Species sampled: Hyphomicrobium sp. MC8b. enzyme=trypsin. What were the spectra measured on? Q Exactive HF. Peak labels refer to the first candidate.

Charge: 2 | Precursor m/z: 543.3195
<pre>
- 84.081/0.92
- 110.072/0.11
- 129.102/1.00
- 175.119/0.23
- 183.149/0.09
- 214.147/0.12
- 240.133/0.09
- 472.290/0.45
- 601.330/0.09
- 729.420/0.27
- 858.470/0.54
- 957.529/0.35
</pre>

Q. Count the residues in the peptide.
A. Residue count: 9.

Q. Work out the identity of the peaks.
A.
- 84.081: immonium K-NH3
- 175.119: y1+
- 472.290: y4+
- 601.330: y5+
- 729.420: y6+
- 858.470: y7+
- 957.529: y8+

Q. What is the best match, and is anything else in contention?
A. KVEKEPTVR (confident, 99%)